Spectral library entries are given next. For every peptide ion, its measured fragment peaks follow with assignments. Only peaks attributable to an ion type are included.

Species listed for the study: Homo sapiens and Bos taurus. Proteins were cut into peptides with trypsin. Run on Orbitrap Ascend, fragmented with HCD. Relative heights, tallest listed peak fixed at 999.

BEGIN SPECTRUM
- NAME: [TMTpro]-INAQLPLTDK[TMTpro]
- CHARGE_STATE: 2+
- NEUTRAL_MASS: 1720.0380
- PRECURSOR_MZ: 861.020
- 305.210|298 <tag ion>
- 390.302|160 <a1>
- 418.295|541 <b1>
- 451.318|562 <y1>
- 566.347|155 <y2>
- 603.374|235 <b3>
- 731.430|494 <b4>
- 844.506|822 <b5>
- 852.013|228 <p-H2O++>
- 852.491|366 <p-NH3++>
- 877.524|999 <y5>
- 990.593|148 <y6>
- 1303.751|260 <y9>
END SPECTRUM
P(correct): 0.99

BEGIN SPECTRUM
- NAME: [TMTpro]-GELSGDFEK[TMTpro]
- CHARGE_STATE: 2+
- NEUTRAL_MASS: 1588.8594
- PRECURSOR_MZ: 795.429
- 305.210|469 <tag ion>
- 451.318|999 <y1>
- 491.268|532 <b2>
- 580.359|560 <y2>
- 727.424|897 <y3>
- 786.425|308 <p-H2O++>
- 863.444|909 <b6>
- 899.463|339 <y5>
- 986.496|361 <y6>
- 1139.559|412 <b8>
END SPECTRUM
P(correct): 0.99